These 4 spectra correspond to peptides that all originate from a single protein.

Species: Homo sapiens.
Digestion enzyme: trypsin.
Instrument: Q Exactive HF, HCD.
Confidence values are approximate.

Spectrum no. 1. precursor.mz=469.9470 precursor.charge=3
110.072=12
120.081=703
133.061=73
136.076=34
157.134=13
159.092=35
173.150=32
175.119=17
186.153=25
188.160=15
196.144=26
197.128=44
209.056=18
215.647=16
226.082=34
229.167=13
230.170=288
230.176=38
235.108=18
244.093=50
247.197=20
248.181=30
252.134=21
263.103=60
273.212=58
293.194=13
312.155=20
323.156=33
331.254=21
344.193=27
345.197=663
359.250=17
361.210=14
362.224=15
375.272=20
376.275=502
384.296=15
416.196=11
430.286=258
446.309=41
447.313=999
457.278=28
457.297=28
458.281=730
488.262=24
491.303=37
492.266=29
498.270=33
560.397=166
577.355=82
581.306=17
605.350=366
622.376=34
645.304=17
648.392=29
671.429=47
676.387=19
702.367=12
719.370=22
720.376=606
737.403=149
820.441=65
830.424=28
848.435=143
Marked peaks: y1 +K[TMT6plex] at 376.275; y2 +A at 447.313; y3 +L at 560.397; b1 +[TMT6plex]-D at 345.197; b2 +I at 458.281; b3 +F at 605.350; b4 +D at 720.376; b5 +Q at 848.435; y1-NH3 at 359.250; y2-NH3²⁺ at 215.647; y4-NH3 at 671.429; b4-H2O at 702.367; b5-H2O at 830.424; a2 at 430.286; a3 at 577.355; a5 at 820.441; internal FD-CO at 235.108; internal DQ at 244.093; internal FD at 263.103; Imm-F at 120.081; whole tag at 230.170
Peptide: [TMT6plex]-DIFDQLAK[TMT6plex] [99%]

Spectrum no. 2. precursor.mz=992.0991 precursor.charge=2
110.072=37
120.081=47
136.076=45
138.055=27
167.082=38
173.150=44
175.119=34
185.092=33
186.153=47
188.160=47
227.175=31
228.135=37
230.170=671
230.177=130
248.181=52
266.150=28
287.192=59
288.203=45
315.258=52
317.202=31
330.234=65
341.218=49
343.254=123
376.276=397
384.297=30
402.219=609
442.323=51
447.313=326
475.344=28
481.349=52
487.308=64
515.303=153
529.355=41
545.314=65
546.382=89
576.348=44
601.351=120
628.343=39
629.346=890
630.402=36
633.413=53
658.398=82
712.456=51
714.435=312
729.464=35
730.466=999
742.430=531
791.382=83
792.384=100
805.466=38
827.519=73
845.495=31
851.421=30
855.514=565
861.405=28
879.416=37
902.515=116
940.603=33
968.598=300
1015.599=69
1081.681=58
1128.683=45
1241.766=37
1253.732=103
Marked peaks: y1 +K[TMT6plex] at 376.276; y2 +A at 447.313; y3 +V at 546.382; y4 +S at 633.413; y5 +P at 730.466; y6 +D at 845.495; y7 +G at 902.515; y8 +I at 1015.599; y9 +L at 1128.683; y10 +L at 1241.766; b1 +[TMT6plex]-G at 287.192; b2 +D at 402.219; b3 +I at 515.303; b4 +N at 629.346; b5 +I at 742.430; b6 +L at 855.514; b7 +L at 968.598; b8 +I at 1081.681; b10 +GD at 1253.732; y3-NH3 at 529.355; y5-H2O at 712.456; a3 at 487.308; a4 at 601.351; a5 at 714.435; a6 at 827.519; a7 at 940.603; internal PS-H2O at 167.082; internal PS at 185.092; internal IL at 227.175; internal IN at 228.135; internal INI at 341.218; whole tag at 230.170
Peptide: [TMT6plex]-GDINILLIGDPSVAK[TMT6plex] [99%]

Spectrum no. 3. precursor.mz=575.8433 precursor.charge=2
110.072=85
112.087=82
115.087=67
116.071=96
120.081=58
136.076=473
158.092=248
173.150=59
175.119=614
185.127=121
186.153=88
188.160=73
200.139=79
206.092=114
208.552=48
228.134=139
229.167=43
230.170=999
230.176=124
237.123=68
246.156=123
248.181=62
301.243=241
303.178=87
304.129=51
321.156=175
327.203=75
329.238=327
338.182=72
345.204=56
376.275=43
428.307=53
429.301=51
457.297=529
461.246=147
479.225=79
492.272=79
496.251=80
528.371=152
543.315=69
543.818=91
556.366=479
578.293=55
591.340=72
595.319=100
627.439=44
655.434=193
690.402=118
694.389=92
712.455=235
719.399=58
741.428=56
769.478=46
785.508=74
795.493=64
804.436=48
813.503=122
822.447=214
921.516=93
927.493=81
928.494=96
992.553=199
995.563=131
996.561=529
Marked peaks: y1 +R at 175.119; y2 +Y at 338.182; y4 +GT at 496.251; y5 +V at 595.319; y6 +V at 694.389; y7 +Q at 822.447; b1 +[TMT6plex]-V at 329.238; b2 +Q at 457.297; b3 +V at 556.366; b4 +V at 655.434; b5 +G at 712.455; b6 +T at 813.503; y1-NH3 at 158.092; y2-NH3 at 321.156; y4-NH3 at 479.225; y5-NH3 at 578.293; y7-H2O at 804.436; b6-H2O at 795.493; a1 at 301.243; a2 at 429.301; a3 at 528.371; a4 at 627.439; a6 at 785.508; internal QV-CO at 200.139; internal QV at 228.134; internal QVV at 327.203; Imm-R-NH3 at 112.087; Imm-Y at 136.076; whole tag at 230.170
Peptide: [TMT6plex]-VQVVGTYR [99%]

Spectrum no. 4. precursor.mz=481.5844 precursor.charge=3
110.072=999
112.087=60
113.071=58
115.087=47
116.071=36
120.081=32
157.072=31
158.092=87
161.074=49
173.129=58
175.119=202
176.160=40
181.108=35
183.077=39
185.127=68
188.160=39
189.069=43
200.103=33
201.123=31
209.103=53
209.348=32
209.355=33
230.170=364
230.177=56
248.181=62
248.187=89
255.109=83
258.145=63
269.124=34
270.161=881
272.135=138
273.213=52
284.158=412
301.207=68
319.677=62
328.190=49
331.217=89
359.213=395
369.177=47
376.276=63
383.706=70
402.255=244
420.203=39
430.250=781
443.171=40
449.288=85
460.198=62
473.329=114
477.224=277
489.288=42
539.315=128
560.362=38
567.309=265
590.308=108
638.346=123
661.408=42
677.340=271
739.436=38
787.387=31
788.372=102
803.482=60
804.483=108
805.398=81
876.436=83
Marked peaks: y1 +R at 175.119; y3 +MN at 420.203; y4 +G at 477.224; y5 +I at 590.308; y6 +S at 677.340; y7 +Q at 805.398; y8 +A at 876.436; b1 +[TMT6plex]-E at 359.213; b2 +A at 430.250; b3 +H at 567.309; b3²⁺ at 284.158; b4 +A at 638.346; b4²⁺ at 319.677; b5²⁺ +Q at 383.706; y1-NH3 at 158.092; y2-NH3 at 272.135; y4-NH3 at 460.198; y7-H2O at 787.387; y7-NH3 at 788.372; a1 at 331.217; a2 at 402.255; a3 at 539.315; internal GM-CO at 161.074; internal SI-CO at 173.129; internal AH-CO at 181.108; internal GM at 189.069; internal AQ at 200.103; internal SI at 201.123; internal AH at 209.103; internal SIG at 258.145; Imm-H at 110.072; Imm-R-NH3 at 112.087; whole tag at 230.170
Peptide: [TMT6plex]-EAHAQSIGMNR [99%]

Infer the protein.
DNA replication licensing factor MCM3 (MCM3, P25205).

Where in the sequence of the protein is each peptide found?
VQVVGTYR (235-242), DIFDQLAK (294-301), GDINILLIGDPSVAK (337-351), EAHAQSIGMNR (757-767).

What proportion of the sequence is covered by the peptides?
42 of the 808 residues, or 5%.